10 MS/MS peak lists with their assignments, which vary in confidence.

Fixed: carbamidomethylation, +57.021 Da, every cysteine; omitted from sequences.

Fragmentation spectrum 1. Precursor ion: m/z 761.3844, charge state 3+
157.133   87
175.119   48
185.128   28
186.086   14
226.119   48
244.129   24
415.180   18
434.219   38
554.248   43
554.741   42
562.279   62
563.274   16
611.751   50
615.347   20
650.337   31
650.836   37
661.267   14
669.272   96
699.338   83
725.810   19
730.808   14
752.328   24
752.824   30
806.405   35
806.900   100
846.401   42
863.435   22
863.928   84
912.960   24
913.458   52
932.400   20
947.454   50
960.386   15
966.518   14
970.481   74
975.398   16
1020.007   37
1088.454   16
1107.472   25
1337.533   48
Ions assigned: 175.119 is y1 +R, 615.347 is y5, 650.337 is y11 2+, 806.900 is y14 2+ +PTN[Deamidated], 863.928 is y15 2+ +N, 913.458 is y16 2+ +V, 970.481 is y17 2+ +N, 1020.007 is y18 2+ +V, 244.129 is b3 +GSV, 699.338 is y12-NH3 2+, 226.119 is b3-H2O, 415.180 is internal PTN[Deamidated]T, 650.836 is y11 2+ isotope
Possible identities:
* GSVVNVNPTN[Deamidated]TRPQSDTPEIR, uncertain
* GSVVNVN[Deamidated]PTNTRPQSDTPEIR, outside chance
Protein: Mitogen-activated protein kinase kinase kinase kinase 4 (MAP4K4, O95819); Organism: Homo sapiens; Neutral mass: 2281.131 Da

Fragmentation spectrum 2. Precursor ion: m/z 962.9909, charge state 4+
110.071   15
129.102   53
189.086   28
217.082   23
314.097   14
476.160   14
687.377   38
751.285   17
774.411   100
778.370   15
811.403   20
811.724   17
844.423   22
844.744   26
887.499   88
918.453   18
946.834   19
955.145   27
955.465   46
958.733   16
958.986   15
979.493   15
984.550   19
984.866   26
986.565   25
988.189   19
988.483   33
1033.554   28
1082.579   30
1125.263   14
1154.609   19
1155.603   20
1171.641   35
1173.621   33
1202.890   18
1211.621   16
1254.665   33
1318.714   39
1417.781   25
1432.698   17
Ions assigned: 687.377 is y6, 774.411 is y7 +S, 887.499 is y8 +I, 986.565 is y9 +V, 1171.641 is y11 +GQ, 1318.714 is y12 +F, 1417.781 is y13 +V, 1155.603 is y21 2+, 1254.665 is y23 2+ +PT, 946.834 is y26 3+ +TTK, 984.550 is y27 3+ +I, 1033.554 is y28 3+ +F, 1082.579 is y29 3+ +F, 1125.263 is y30 3+ +Q, 1211.621 is y33 3+ +N[Deamidated]GS, 217.082 is b2 +DT, 476.160 is b5 +N[Deamidated]GS, 751.285 is b7 +QF, 778.370 is b21 3+, 811.403 is b22 3+ +V, 844.423 is b23 3+ +V, 955.145 is b26 3+ +FGQ, 1154.609 is y11-NH3, 314.097 is b3-H2O, 189.086 is a2, 958.733 is precursor-NH3 4+, 110.071 is H immonium, 958.986 is precursor-NH3 4+ isotope
Possible identities:
* DTN[Deamidated]GSQFFITTKPTPHLDGHHVVFGQVISGQEVVR, probable
Modified residues: deamidation on N3; Calculated monoisotopic mass: 3847.9282 Da; Backbone bonds with an ion: 16 of 34; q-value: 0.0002; Protein: Peptidyl-prolyl cis-trans isomerase G (PPIG, Q13427); Organism: Homo sapiens; Neutral mass: 3847.934 Da; Residues the ladder does not order: D1-T2, N3-S5, T10-K12, P13-T14, P15-H21, G25-Q26, G30-R35

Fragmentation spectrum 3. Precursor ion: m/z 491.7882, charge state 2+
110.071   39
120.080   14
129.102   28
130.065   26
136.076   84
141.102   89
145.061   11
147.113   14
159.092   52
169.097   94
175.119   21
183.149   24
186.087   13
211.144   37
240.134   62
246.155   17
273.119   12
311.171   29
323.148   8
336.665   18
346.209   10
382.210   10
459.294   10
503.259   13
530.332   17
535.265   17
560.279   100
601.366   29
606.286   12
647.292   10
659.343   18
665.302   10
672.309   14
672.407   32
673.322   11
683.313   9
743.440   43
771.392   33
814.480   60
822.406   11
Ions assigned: 147.113 is y1 +K, 346.209 is y3 +QA, 459.294 is y4 +L, 530.332 is y5 +A, 601.366 is y6 +A, 672.407 is y7 +A, 743.440 is y8 +A, 814.480 is y9 +A, 169.097 is b2 +[Delta:H(2)C(2)]-AA, 240.134 is b3 +A, 311.171 is b4 +A, 382.210 is b5 +A, 129.102 is y1-H2O, 141.102 is a2
Possible identities:
* [Delta:H(2)C(2)]-AAAAAAALQAK, probable
Modified residues: an acetaldehyde adduct on the N-terminus; Calculated monoisotopic mass: 981.5607 Da; Backbone bonds with an ion: 8 of 10; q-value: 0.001; Protein: Large ribosomal subunit protein uL4 (RPL4, P36578); Organism: Homo sapiens; Neutral mass: 981.562 Da; Residues the ladder does not order: A1-A2, Q9-A10

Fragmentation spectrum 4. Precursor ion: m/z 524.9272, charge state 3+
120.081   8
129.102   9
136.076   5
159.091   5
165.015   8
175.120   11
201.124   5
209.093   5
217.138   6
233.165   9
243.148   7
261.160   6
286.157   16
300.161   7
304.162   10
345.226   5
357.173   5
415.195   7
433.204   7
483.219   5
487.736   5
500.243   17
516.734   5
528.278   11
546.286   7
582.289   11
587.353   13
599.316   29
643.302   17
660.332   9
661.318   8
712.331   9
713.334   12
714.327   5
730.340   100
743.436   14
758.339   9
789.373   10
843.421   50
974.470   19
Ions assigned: no ion series assigned
Possible identities: no reliable match
Neutral mass: 1571.760 Da

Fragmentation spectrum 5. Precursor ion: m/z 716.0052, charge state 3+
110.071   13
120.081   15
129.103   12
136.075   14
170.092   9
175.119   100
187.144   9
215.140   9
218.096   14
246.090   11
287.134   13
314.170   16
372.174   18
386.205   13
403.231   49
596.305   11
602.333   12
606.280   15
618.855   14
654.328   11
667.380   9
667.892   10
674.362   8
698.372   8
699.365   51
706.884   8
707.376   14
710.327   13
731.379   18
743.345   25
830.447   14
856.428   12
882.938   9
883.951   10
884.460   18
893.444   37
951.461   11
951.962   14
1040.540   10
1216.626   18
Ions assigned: 175.119 is y1 +R, 606.280 is y5, 743.345 is y6 +H, 372.174 is y6 2+, 856.428 is y7 +L, 1040.540 is y9 +AL, 893.444 is y16 2+, 246.090 is b2 +NM, 654.328 is y12-NH3 2+, 218.096 is a2, 710.327 is precursor-NH3 3+, 110.071 is H immonium
Possible identities:
* NMDPLNDNVAALLHQSTDR with a sodium ion in place of a proton (+21.982 Da) (unlocalised), uncertain
Neutral mass: 2144.994 Da

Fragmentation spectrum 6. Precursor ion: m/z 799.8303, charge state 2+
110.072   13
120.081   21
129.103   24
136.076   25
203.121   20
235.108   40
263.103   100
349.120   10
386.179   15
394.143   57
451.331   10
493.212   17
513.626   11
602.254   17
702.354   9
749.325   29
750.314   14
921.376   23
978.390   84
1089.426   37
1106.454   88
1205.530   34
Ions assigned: 386.179 is y4, 602.254 is y6 +SE, 749.325 is y7 +F, 921.376 is y9 +GD, 978.390 is y10 +G, 1106.454 is y11 +Q, 1205.530 is y12 +V, 263.103 is b2 +DF, 394.143 is b3 +M, 493.212 is b4 +V, 1089.426 is y11-NH3, 235.108 is a2, 120.081 is F immonium
Possible identities:
* DFMVQGGDFSEGN[Ammonia-loss]GR, favoured
Neutral mass: 1597.646 Da

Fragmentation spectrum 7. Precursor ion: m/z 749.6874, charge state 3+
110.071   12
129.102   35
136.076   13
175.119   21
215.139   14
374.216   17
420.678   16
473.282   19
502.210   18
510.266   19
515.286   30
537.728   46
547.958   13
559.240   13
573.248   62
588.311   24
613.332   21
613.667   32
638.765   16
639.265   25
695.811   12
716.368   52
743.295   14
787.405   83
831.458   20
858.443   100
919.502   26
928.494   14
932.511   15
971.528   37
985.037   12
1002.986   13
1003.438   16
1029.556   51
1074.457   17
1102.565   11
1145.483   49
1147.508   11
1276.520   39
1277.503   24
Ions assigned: 175.119 is y1 +R, 374.216 is y3 +AQ, 473.282 is y4 +V, 588.311 is y5 +D, 716.368 is y6 +Q, 787.405 is y7 +A, 858.443 is y8 +A, 971.528 is y9 +L, 1102.565 is y10 +M, 743.295 is b7, 420.678 is b8 2+ +P, 502.210 is b9 2+ +Y, 1074.457 is b10 +A, 537.728 is b10 2+, 1145.483 is b11 +A, 573.248 is b11 2+, 1276.520 is b12 +M, 638.765 is b12 2+, 136.076 is Y immonium, 639.265 is b12 2+ isotope
Possible identities:
* AD[Dehydrated]RDESSPYAAMLAAQDVAQR, outside chance
* ADRD[Dehydrated]ESSPYAAMLAAQDVAQR, outside chance
* ADRDESS[Dehydrated]PYAAMLAAQDVAQR, outside chance
* ADRDES[Dehydrated]SPYAAMLAAQDVAQR, outside chance
Neutral mass: 2246.040 Da

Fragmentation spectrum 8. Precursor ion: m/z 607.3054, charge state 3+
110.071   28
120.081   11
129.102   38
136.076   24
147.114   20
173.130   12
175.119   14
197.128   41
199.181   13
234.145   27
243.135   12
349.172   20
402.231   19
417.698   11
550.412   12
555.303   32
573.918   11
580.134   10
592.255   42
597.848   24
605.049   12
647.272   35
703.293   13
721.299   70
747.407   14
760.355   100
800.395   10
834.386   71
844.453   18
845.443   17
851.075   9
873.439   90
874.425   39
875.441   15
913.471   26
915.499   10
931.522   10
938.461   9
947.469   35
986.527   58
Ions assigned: 147.114 is y1 +K, 234.145 is y2 +S, 349.172 is y3 +N[Deamidated], 592.255 is y5 +DQ, 721.299 is y6 +E, 834.386 is y7 +L, 417.698 is y7 2+, 947.469 is y8 +L, 647.272 is b5, 760.355 is b6 +I, 873.439 is b7 +L, 986.527 is b8 +L, 129.102 is y1-H2O, 703.293 is y6-H2O, 845.443 is a7, 243.135 is internal EI
Possible identities:
* KMEEEILLLEDQN[Deamidated]SK, secure
Modified residues: deamidation on N13; Calculated monoisotopic mass: 1818.8921 Da; Backbone bonds with an ion: 9 of 14; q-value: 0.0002; Protein: Myosin-10 (MYH10, P35580); Organism: Homo sapiens; Neutral mass: 1818.894 Da; Residues the ladder does not order: K1-E5, D11-Q12

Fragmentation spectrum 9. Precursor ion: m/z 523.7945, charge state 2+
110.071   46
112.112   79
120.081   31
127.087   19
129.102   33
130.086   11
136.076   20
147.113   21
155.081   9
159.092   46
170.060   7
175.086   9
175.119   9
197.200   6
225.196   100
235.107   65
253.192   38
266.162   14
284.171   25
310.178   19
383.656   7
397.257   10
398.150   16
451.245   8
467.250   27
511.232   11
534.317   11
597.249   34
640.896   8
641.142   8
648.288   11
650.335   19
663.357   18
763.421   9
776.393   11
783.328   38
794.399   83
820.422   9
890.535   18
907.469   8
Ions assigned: 147.113 is y1 +K, 284.171 is y2 +H, 397.257 is y3 +I, 534.317 is y4 +H, 663.357 is y5 +E, 794.399 is y6 +M, 253.192 is b2 +[Delta:H(2)C(2)]-IL, 650.335 is b5 +MEH, 763.421 is b6 +I, 129.102 is y1-H2O, 130.086 is y1-NH3, 266.162 is y2-H2O, 776.393 is y6-H2O, 112.112 is a1, 225.196 is a2, 398.150 is internal MEH, 511.232 is internal LMEH, 110.071 is H immonium
Possible identities:
* [Delta:H(2)C(2)]-ILMEHIHK, favoured
Neutral mass: 1045.574 Da

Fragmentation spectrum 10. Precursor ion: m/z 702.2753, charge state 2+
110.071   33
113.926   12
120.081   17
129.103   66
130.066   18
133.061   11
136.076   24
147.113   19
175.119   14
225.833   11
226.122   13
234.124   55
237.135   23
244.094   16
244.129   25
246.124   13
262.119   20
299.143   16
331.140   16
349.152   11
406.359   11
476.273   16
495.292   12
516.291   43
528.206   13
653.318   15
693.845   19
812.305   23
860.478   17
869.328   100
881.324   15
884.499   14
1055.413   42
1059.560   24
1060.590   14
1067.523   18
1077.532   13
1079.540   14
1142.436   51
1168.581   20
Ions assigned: 175.119 is y1 +R, 812.305 is y6, 869.328 is y7 +G, 1055.413 is y8 +W, 528.206 is y8 2+, 1142.436 is y9 +S, 262.119 is b2 +NF, 349.152 is b3 +S, 331.140 is b3-H2O, 234.124 is a2, 120.081 is F immonium
Possible identities:
* NFSWGSECCTR, secure
Modified residues: only the fixed ones; Calculated monoisotopic mass: 1402.5394 Da; Backbone bonds with an ion: 5 of 10; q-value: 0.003; Protein: Small ribosomal subunit protein eS8 (RPS8, P62241); Organism: Homo sapiens; Neutral mass: 1402.536 Da; Residues the ladder does not order: N1-F2, S6-T10

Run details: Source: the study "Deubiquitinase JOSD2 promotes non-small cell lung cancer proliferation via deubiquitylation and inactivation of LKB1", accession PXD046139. Organism of origin: Homo sapiens. The study asks how the deubiquitinase JOSD2 promotes non-small cell lung cancer growth, and it identifies LKB1 as a substrate whose kinase activity JOSD2 suppresses. The sample: material: cell lysate affinity pull-down. The protease here was trypsin. How were the spectra acquired? On Q Exactive Plus, using HCD.